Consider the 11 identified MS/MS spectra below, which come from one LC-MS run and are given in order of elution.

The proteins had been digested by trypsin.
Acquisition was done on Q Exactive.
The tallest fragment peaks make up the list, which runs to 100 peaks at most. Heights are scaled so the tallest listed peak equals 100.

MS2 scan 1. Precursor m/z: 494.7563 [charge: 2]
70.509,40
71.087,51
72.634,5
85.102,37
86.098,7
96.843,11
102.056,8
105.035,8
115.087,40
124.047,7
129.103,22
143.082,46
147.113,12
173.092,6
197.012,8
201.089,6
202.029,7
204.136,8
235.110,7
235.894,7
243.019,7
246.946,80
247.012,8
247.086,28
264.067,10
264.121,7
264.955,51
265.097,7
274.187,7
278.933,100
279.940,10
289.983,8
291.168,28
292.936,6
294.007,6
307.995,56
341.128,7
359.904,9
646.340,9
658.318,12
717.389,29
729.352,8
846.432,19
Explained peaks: {"147.11": "y1", "204.14": "y2", "291.17": "y3", "717.39": "y7", "846.43": "y8", "143.08": "b2", "129.10": "y1-H2O", "115.09": "a2", "86.10": "imm. L/I", "102.06": "imm. E"}
Hits:
- AAEAQNISGK, firm
Stretches of unproven order: A4-I7

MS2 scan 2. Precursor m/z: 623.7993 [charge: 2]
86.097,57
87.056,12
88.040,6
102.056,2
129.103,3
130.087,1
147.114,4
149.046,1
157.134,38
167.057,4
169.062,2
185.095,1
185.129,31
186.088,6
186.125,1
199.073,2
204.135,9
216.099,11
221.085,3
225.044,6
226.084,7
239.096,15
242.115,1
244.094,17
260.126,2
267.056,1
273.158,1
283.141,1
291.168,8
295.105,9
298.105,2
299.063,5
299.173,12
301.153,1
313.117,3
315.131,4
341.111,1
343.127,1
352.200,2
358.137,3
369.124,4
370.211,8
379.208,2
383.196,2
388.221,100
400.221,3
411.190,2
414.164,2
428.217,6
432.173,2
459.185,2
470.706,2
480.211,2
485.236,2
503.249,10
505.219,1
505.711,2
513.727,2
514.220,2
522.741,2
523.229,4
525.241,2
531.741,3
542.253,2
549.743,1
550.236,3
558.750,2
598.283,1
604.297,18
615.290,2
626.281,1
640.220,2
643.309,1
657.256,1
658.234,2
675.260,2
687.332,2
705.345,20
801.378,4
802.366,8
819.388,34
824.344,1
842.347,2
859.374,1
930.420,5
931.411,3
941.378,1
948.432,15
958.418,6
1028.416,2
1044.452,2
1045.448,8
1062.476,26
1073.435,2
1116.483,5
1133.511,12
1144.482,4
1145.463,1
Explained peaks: {"147.11": "y1", "204.14": "y2", "291.17": "y3", "388.22": "y4", "503.25": "y5", "604.30": "y6", "705.35": "y7", "819.39": "y8", "948.43": "y9", "1062.48": "y10", "531.74": "y10^2", "1133.51": "y11", "185.13": "b2", "299.17": "b3", "428.22": "b4", "643.31": "b6", "129.10": "y1-H2O", "130.09": "y1-NH3", "186.13": "y2-H2O", "273.16": "y3-H2O", "370.21": "y4-H2O", "485.24": "y5-H2O", "687.33": "y7-H2O", "801.38": "y8-H2O", "802.37": "y8-NH3", "930.42": "y9-H2O", "931.41": "y9-NH3", "1045.45": "y10-NH3", "522.74": "y10-H2O^2", "523.23": "y10-NH3^2", "1116.48": "y11-NH3", "558.75": "y11-NH3^2", "411.19": "b4-NH3", "626.28": "b6-NH3", "157.13": "a2", "400.22": "a4", "615.29": "parent-NH3^2", "185.10": "internal PS", "186.09": "internal AN", "216.10": "internal NT", "226.08": "internal NE-H2O", "242.12": "internal PSG", "244.09": "internal NE", "315.13": "internal ANE", "358.14": "internal NEN", "432.17": "internal NTTD", "459.19": "internal NENT", "86.10": "imm. L/I", "87.06": "imm. N", "88.04": "imm. D", "102.06": "imm. E"}
Hits:
- LANENTTDPSGK, firm
Stretches of unproven order: none

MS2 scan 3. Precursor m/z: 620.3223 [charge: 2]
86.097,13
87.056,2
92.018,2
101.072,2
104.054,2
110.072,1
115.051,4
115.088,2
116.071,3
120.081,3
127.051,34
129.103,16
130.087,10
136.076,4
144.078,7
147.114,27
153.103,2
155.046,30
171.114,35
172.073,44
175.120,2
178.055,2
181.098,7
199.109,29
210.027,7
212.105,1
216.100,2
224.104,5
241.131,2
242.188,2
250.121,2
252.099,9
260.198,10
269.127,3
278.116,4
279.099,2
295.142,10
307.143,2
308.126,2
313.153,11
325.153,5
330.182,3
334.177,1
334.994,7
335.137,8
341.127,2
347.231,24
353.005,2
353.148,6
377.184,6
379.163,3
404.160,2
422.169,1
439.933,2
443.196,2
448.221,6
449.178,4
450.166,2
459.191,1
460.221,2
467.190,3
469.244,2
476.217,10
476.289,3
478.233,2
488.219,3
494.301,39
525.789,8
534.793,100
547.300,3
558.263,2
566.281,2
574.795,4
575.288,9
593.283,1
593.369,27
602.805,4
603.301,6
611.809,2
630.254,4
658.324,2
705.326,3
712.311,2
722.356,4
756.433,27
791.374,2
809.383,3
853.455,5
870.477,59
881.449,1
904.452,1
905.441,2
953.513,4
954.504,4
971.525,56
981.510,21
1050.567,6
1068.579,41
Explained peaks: {"147.11": "y1", "260.20": "y2", "347.23": "y3", "494.30": "y4", "593.37": "y5", "756.43": "y6", "870.48": "y7", "971.53": "y8", "1068.58": "y9", "534.79": "y9^2", "172.07": "b2", "269.13": "b3", "129.10": "y1-H2O", "130.09": "y1-NH3", "242.19": "y2-H2O", "476.29": "y4-H2O", "853.46": "y7-NH3", "953.51": "y8-H2O", "954.50": "y8-NH3", "1050.57": "y9-H2O", "525.79": "y9-H2O^2", "155.05": "b2-NH3", "252.10": "b3-NH3", "353.15": "b4-NH3", "467.19": "b5-NH3", "630.25": "b6-NH3", "144.08": "a2", "241.13": "a3", "611.81": "parent-NH3^2", "171.11": "internal PT-CO", "181.10": "internal PT-H2O", "199.11": "internal PT", "212.11": "internal NP", "216.10": "internal TN", "250.12": "internal NY-CO", "278.12": "internal NY", "295.14": "internal NPT-H2O", "313.15": "internal NPT", "334.18": "internal VFS", "377.18": "internal NYV", "379.16": "internal TNY", "476.22": "internal PTNY", "478.23": "internal TNYV", "575.29": "internal PTNYV", "722.36": "internal PTNYVF", "86.10": "imm. L/I", "87.06": "imm. N", "120.08": "imm. F", "136.08": "imm. Y"}
Hits:
- GNPTNYVFSLK, firm
Stretches of unproven order: G1-N2

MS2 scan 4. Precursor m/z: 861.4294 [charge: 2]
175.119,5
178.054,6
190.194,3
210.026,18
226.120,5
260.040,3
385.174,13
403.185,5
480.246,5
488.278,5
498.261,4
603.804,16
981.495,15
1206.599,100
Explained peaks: {"175.12": "y1", "488.28": "y4", "981.50": "y8", "1206.60": "y10", "603.80": "y10^2", "403.19": "b4", "385.17": "b4-H2O", "498.26": "b5-H2O", "226.12": "internal PQ"}
Hits:
- ATETLPQGC(cam)LYVVDR, good
Stretches of unproven order: A1-T4, P6-Q7, G8-Y11, V12-D14

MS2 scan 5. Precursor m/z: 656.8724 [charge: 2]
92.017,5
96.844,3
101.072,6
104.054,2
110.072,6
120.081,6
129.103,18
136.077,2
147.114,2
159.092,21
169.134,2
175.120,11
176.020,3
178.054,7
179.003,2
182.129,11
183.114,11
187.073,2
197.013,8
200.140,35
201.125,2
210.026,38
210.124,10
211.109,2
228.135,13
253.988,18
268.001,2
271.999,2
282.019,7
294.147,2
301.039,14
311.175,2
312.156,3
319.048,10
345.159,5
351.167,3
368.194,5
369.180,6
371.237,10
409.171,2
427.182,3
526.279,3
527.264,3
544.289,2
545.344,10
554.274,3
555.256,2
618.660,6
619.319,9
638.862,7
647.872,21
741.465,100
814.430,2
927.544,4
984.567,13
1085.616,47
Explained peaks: {"175.12": "y1", "545.34": "y5", "741.47": "y7", "371.24": "y7^2", "927.54": "y8", "984.57": "y9", "1085.62": "y10", "228.14": "b2", "210.12": "b2-H2O", "211.11": "b2-NH3", "311.18": "b3-H2O", "312.16": "b3-NH3", "368.19": "b4-H2O", "369.18": "b4-NH3", "554.27": "b5-H2O", "555.26": "b5-NH3", "101.07": "a1", "200.14": "a2", "647.87": "parent-H2O^2", "183.11": "internal VT-H2O", "201.13": "internal VT", "345.16": "internal TGW", "159.09": "imm. W"}
Hits:
- QVTGWPVGTIVR, firm
Stretches of unproven order: Q1-V2, P6-V7, G8-V11

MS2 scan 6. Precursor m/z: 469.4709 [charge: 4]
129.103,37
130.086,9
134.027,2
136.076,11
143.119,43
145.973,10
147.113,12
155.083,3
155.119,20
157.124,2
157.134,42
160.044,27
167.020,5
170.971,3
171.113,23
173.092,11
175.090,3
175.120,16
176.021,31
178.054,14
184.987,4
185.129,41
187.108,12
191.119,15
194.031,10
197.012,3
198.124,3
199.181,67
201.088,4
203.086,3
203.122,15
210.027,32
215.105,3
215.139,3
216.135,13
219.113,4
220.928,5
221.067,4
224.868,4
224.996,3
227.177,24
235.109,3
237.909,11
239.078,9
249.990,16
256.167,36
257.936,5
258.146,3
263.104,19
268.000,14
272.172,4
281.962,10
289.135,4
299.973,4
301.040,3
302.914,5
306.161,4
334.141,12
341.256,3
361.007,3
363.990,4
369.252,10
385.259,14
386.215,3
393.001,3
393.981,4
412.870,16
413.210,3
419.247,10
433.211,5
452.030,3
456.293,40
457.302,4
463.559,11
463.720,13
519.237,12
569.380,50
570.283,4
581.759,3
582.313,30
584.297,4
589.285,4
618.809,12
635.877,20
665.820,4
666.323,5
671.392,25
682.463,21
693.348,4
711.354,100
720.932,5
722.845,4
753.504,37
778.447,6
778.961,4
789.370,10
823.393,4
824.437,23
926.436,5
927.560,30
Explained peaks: {"175.12": "y1", "589.29": "y4", "789.37": "y6", "926.44": "y7", "463.72": "y7^2", "584.30": "y9^2", "665.82": "y10^2", "722.85": "y11^2", "519.24": "y8-NH3^2", "570.28": "b10-H2O^2", "203.12": "a2", "136.08": "imm. Y", "666.32": "y10^2 isotope"}
Hits:
- VMAENYLQHAEHYNR, good
Stretches of unproven order: V1-E4, L7-Q8, A10-E11, H12-N14

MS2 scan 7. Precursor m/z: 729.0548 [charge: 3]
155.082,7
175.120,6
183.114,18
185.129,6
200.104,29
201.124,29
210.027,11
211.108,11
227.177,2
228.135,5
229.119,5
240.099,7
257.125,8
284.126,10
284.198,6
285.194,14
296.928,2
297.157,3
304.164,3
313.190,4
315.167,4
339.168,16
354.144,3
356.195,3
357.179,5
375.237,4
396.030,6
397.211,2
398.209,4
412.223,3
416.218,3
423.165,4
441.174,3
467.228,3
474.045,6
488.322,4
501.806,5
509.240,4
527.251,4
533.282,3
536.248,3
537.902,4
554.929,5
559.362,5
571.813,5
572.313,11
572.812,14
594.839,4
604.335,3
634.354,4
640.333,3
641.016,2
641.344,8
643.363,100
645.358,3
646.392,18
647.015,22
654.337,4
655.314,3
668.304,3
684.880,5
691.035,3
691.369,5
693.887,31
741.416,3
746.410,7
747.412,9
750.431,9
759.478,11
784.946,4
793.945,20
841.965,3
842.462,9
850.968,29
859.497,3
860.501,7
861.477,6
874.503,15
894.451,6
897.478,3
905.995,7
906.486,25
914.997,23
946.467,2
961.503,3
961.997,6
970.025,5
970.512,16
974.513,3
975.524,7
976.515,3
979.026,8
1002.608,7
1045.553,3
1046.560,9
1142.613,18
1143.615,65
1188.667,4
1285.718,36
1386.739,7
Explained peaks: {"175.12": "y1", "375.24": "y3", "488.32": "y4", "559.36": "y5", "646.39": "y6", "759.48": "y7", "874.50": "y8", "1002.61": "y9", "501.81": "y9^2", "1188.67": "y11", "594.84": "y11^2", "1285.72": "y12", "643.36": "y12^2", "693.89": "y13^2", "750.43": "y14^2", "793.95": "y15^2", "850.97": "y16^2", "915.00": "y17^2", "979.03": "y18^2", "229.12": "b2", "357.18": "b3", "634.35": "y12-H2O^2", "684.88": "y13-H2O^2", "784.95": "y15-H2O^2", "841.97": "y16-H2O^2", "842.46": "y16-NH3^2", "906.00": "y17-H2O^2", "906.49": "y17-NH3^2", "970.03": "y18-H2O^2", "970.51": "y18-NH3^2", "211.11": "b2-H2O", "339.17": "b3-H2O", "467.23": "b4-H2O", "668.30": "b6-H2O", "201.12": "a2", "155.08": "internal PG", "185.13": "internal AL", "228.14": "internal VQ", "257.13": "internal QQ", "284.13": "internal PGE", "284.20": "internal ALV", "297.16": "internal NSL-H2O", "315.17": "internal NSL", "356.20": "internal VQQ", "412.22": "internal PGEK", "416.22": "internal NSLT", "527.25": "internal PGEKD", "640.33": "internal PGEKDL"}
Hits:
- EVQQNSLTPGEKDLSALVTR, firm
Stretches of unproven order: E1-V2, G10-E11, V18-T19
Probably co-isolated: AGALPADLTIVEER/2 at m/z 727.90, with b3 200.10, y2 304.16, b4 313.19, y5 645.36, y6 746.41, y7 859.50, y9 1045.55, y10 1142.61

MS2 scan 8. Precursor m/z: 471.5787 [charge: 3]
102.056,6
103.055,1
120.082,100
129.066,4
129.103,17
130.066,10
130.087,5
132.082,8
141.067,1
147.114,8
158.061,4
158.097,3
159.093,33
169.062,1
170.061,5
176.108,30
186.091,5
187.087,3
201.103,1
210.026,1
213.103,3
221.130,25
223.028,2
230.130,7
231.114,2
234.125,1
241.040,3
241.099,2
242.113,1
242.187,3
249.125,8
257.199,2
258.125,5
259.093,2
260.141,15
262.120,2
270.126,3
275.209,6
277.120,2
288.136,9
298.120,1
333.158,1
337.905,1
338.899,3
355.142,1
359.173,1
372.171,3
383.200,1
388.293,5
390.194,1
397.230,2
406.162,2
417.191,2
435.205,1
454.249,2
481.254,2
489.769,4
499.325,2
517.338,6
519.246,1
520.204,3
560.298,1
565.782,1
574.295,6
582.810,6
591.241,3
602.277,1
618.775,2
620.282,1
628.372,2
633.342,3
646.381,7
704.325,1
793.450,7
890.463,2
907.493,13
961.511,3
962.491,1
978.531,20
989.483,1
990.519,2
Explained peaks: {"147.11": "y1", "275.21": "y2", "388.29": "y3", "517.34": "y4", "646.38": "y5", "793.45": "y6", "397.23": "y6^2", "907.49": "y7", "454.25": "y7^2", "978.53": "y8", "489.77": "y8^2", "582.81": "y9^2", "249.13": "b2", "435.21": "b3", "620.28": "b5", "129.10": "y1-H2O", "130.09": "y1-NH3", "257.20": "y2-H2O", "499.33": "y4-H2O", "628.37": "y5-H2O", "890.46": "y7-NH3", "961.51": "y8-NH3", "481.25": "y8-NH3^2", "574.30": "y9-NH3^2", "231.11": "b2-H2O", "417.19": "b3-H2O", "602.28": "b5-H2O", "221.13": "a2", "230.13": "internal WA-CO", "234.13": "internal NF-CO", "242.19": "internal LK", "258.13": "internal WA", "259.09": "internal EE", "260.14": "internal TW-CO", "262.12": "internal NF", "270.13": "internal TW-H2O", "277.12": "internal FE", "288.14": "internal TW", "333.16": "internal ANF", "359.17": "internal TWA", "372.17": "internal WAN", "406.16": "internal FEE", "519.25": "internal FEEL", "520.20": "internal NFEE", "102.06": "imm. E", "120.08": "imm. F", "159.09": "imm. W"}
Hits:
- FTWANFEELKK, firm
Stretches of unproven order: F1-T2

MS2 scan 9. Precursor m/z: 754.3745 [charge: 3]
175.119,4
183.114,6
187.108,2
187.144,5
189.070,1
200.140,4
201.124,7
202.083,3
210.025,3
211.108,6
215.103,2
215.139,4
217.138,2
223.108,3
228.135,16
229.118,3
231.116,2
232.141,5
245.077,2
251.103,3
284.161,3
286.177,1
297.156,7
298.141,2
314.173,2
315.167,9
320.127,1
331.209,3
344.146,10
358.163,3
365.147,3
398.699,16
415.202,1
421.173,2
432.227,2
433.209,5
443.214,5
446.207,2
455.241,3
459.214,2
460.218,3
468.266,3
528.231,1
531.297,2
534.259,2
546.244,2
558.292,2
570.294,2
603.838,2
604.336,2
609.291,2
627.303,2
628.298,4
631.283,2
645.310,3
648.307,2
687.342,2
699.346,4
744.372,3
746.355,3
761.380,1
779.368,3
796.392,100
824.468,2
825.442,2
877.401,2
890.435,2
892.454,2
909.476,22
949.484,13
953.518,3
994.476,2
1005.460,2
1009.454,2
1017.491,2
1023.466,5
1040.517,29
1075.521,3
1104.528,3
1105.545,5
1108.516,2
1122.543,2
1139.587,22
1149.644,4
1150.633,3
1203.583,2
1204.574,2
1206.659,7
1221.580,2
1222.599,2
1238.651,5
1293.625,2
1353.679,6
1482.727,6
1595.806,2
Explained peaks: {"175.12": "y1", "232.14": "y2", "331.21": "y3", "468.27": "y4", "628.30": "y5", "699.35": "y6", "796.39": "y7", "398.70": "y7^2", "909.48": "y8", "455.24": "y8^2", "1040.52": "y9", "1139.59": "y10", "570.29": "y10^2", "1238.65": "y11", "1353.68": "y12", "1482.73": "y13", "1595.81": "y14", "892.45": "y16^2", "1017.49": "y18^2", "228.14": "b2", "315.17": "b3", "1023.47": "b9", "1122.54": "b10", "779.37": "y7-NH3", "211.11": "b2-NH3", "297.16": "b3-H2O", "298.14": "b3-NH3", "460.22": "b4-H2O", "648.31": "b6-H2O", "761.38": "b7-H2O", "890.44": "b8-H2O", "1005.46": "b9-H2O", "1104.53": "b10-H2O", "1203.58": "b11-H2O", "1204.57": "b11-NH3", "200.14": "a2", "187.11": "internal DV-CO", "187.14": "internal TL-CO", "202.08": "internal NS", "215.10": "internal DV", "215.14": "internal TL", "223.11": "internal SY-CO", "231.12": "internal VM", "245.08": "internal ED", "251.10": "internal SY", "314.17": "internal DVV", "344.15": "internal EDV", "358.16": "internal LED", "365.15": "internal NSY", "443.21": "internal EDVV"}
Hits:
- INSYSTLEDVVMLPAC(cam)HVGR, firm
Stretches of unproven order: I1-N2, S5-T6

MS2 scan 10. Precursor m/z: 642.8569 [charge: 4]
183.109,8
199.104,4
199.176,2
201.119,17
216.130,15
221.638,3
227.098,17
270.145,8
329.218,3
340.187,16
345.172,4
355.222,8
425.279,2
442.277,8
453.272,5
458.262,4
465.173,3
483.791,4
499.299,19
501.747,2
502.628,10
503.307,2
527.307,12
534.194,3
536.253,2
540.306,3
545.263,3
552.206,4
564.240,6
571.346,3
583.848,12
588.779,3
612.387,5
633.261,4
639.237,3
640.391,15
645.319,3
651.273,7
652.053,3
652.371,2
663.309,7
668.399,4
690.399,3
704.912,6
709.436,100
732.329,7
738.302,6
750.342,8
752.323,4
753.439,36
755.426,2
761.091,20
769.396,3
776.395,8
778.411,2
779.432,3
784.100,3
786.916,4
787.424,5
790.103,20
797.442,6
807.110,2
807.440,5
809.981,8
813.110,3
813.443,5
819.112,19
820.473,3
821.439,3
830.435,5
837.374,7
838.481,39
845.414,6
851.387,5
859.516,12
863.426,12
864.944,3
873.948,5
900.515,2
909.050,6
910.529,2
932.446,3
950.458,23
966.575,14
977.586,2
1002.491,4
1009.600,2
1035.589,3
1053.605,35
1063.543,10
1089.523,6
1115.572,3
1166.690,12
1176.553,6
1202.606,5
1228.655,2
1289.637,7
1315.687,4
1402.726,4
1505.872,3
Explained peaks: {"442.28": "y4", "499.30": "y5", "612.39": "y6", "709.44": "y7", "355.22": "y7^2", "838.48": "y8", "966.58": "y9", "483.79": "y9^2", "1053.61": "y10", "527.31": "y10^2", "1166.69": "y11", "583.85": "y11^2", "640.39": "y12^2", "704.91": "y13^2", "1505.87": "y14", "753.44": "y14^2", "502.63": "y14^3", "809.98": "y15^2", "859.52": "y16^2", "909.05": "y17^2", "977.59": "y18^2", "652.05": "y18^3", "690.40": "y19^3", "761.09": "y21^3", "790.10": "y22^3", "819.11": "y23^3", "752.32": "b7", "851.39": "b8", "950.46": "b9", "1063.54": "b10", "1289.64": "b12", "645.32": "b12^2", "1402.73": "b13", "820.47": "y8-H2O", "1035.59": "y10-H2O", "270.15": "b3-H2O", "932.45": "b9-H2O", "329.22": "internal ISK", "340.19": "internal LPE", "453.27": "internal LPEI", "458.26": "internal ISKE", "465.17": "internal PDDH", "540.31": "internal PEIIS", "564.24": "internal PDDHV", "663.31": "internal PDDHVV", "668.40": "internal PEIISK"}
Hits:
- LSSPDDHVVLPEIISKEPLGPAVR, firm
Stretches of unproven order: P4-D5, P21-R24

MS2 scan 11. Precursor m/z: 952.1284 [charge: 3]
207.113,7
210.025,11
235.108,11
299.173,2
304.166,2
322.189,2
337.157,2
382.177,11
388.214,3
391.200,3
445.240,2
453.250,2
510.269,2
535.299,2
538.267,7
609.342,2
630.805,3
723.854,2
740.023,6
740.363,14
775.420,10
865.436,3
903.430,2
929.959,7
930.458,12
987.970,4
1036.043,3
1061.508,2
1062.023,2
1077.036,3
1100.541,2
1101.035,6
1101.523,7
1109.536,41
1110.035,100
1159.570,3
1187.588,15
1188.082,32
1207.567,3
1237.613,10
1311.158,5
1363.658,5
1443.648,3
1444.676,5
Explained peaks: {"322.19": "y2", "304.17": "y4^2", "775.42": "y6", "388.21": "y6^2", "630.81": "y11^2", "865.44": "y16^2", "929.96": "y17^2", "1109.54": "y20^2", "1187.59": "y22^2", "235.11": "b2", "382.18": "b3", "538.27": "b5", "1100.54": "y20-H2O^2", "1101.04": "y20-NH3^2", "207.11": "a2", "510.27": "a5", "930.46": "y17^2 isotope", "1110.04": "y20^2 isotope", "1188.08": "y22^2 isotope"}
Hits:
- YAFVGVPFDEGNIGKPGSEDAPREFR, good
Stretches of unproven order: Y1-A2, P7-D9, G11-K15, P16-D20, A21-P22, R23-E24, F25-R26